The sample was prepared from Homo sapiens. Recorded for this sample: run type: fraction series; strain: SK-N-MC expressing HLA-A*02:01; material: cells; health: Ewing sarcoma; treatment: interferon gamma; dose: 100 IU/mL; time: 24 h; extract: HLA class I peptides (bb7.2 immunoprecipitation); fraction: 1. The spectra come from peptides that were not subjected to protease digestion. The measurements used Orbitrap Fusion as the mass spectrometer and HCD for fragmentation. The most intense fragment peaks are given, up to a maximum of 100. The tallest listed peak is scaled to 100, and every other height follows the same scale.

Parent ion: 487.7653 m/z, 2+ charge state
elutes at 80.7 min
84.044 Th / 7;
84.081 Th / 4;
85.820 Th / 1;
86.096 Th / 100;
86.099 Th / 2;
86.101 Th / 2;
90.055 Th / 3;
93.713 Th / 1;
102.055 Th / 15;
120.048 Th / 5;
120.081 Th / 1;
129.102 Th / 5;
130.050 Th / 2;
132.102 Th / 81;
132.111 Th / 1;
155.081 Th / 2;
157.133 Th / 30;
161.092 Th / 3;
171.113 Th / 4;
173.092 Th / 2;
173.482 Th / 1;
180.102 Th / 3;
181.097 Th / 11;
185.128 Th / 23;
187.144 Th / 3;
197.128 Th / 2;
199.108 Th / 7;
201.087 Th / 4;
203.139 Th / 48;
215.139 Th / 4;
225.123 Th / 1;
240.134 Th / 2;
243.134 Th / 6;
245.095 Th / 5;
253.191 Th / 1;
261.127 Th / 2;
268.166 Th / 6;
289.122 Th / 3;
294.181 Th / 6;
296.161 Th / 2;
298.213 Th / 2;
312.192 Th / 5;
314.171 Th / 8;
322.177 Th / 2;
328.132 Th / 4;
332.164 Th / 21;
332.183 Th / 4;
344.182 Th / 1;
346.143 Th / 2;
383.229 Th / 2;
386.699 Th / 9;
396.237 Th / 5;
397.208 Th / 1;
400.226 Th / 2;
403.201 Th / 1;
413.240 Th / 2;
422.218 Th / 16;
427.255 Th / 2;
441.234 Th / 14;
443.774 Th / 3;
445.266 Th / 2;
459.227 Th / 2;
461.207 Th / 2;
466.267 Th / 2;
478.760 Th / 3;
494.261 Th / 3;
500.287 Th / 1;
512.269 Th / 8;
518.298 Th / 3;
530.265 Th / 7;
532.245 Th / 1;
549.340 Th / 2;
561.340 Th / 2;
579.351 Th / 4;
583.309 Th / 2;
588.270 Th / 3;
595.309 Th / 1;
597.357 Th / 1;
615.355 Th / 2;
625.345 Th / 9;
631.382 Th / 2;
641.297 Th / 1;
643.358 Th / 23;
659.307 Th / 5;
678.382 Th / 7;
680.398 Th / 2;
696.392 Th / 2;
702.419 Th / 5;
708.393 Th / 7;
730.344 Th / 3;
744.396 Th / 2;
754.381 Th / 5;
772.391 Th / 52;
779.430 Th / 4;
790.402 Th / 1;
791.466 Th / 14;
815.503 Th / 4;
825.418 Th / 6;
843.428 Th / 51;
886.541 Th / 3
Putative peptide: ALM[Oxidation]PTLEAL
Probability correct: 0.99
Modified residues: oxidation on M3; Molecular formula: C43H75N9O14S; Precursor mass error: +0.6 ppm; Matched intensity: 75%; Backbone bonds with an ion: 6 of 8; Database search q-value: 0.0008
Labelled peaks:
m/z 86.096: imm L/I
m/z 132.102: y1
m/z 772.391: b7
m/z 843.428: b8
m/z 203.139: y2
m/z 157.133: a2
m/z 185.128: b2
m/z 332.164: b3
m/z 102.055: imm E
m/z 441.234: int(PTLE)
m/z 181.097: int(PT-H2O)
m/z 512.269: int(PTLEA)
m/z 314.171: y3-H2O
m/z 708.393: b7-CH4SO
m/z 84.044: imm E-H2O
m/z 199.108: int(PT)
m/z 530.265: b5
m/z 825.418: b8-H2O
m/z 294.181: int(PTL-H2O)
m/z 243.134: int(LE)
m/z 268.166: b3-CH4SO
m/z 754.381: b7-H2O
m/z 245.095: int(M[Oxidation]P)
m/z 312.192: int(PTL)
m/z 779.430: b8-CH4SO
m/z 215.139: int(TL)
m/z 332.183: y3
m/z 328.132: int(M[Oxidation]PT-H2O)
m/z 201.087: int(EA)
m/z 171.113: int(PT-CO)
m/z 579.351: b6-CH4SO
m/z 187.144: int(TL-CO)
m/z 478.760: precursor-H2O++
m/z 261.127: int(LM[Oxidation])
m/z 197.128: int(TL-H2O)
m/z 466.267: b5-CH4SO
m/z 173.092: int(EA-CO)
m/z 346.143: int(M[Oxidation]PT)
m/z 427.255: y4-H2O
m/z 744.396: a7
m/z 459.227: int(LM[Oxidation]PT)
m/z 445.266: y4
m/z 790.402: y7
m/z 225.123: int(LE-H2O)
m/z 344.182: int(TLE)
Likely also present: ALLEKFLAA, 2+, precursor 488.30. Ions: y1 90.055, y2 161.092, b3 298.213, y5 549.340, y6 678.382, b6 702.419, y7 791.466, b7 815.503, b8 886.541